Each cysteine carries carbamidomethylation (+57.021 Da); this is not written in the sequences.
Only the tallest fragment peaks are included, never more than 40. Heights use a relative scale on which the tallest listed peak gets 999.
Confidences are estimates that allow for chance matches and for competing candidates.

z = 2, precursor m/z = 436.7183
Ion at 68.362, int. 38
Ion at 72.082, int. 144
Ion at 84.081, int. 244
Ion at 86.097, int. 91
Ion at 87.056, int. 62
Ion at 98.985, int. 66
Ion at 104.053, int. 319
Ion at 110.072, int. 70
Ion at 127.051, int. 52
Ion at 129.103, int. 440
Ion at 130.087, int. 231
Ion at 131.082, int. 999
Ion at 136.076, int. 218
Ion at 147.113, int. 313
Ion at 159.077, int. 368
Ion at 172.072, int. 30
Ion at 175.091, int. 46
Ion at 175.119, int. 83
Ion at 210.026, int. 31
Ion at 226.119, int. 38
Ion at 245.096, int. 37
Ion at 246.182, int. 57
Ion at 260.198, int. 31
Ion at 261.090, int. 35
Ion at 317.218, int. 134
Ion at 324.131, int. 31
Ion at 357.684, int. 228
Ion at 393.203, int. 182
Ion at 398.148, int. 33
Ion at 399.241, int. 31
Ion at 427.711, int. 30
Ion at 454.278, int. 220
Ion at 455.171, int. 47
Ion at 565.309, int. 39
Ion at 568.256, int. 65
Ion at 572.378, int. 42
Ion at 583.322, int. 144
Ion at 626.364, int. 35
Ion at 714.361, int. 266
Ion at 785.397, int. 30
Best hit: SAMEHGLK
Certainty: 99%
Other possibilities: none
Molecular formula: C36H61N11O12S
Theoretical neutral mass: 871.4222 Da
Mass error: -0.2 ppm
Explained intensity: 81%
Bond coverage: 7 of 7
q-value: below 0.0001
Protein: Small ribosomal subunit protein uS11 (rpsK, P66356)
Precursor neutral mass: 871.422 Da
Residues the ladder does not order: none
Annotated peaks: a2 at 131.082 | y1-H2O at 129.103 | b2 at 159.077 | imm. M at 104.053 | y1 at 147.113 | y6 at 714.361 | imm. K-NH3 at 84.081 | y1-NH3 at 130.087 | y6²⁺ at 357.684 | y4 at 454.278 | y7²⁺ at 393.203 | y5 at 583.322 | y3 at 317.218 | imm. L/I at 86.097 | imm. H at 110.072 | int. MEHG at 455.171 | y5-H2O at 565.309 | int. ME at 261.090 | int. MEH at 398.148 | int. EHG at 324.131 | y2 at 260.198 | precursor-H2O²⁺ at 427.711 | y7 at 785.397

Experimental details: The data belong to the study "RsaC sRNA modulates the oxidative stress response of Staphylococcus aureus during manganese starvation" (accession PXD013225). The sample originates from Staphylococcus aureus. Sample conditions: material: cytoplasmic proteins; method: label-free nanoLC-MS/MS. Enzyme used for proteolysis: trypsin.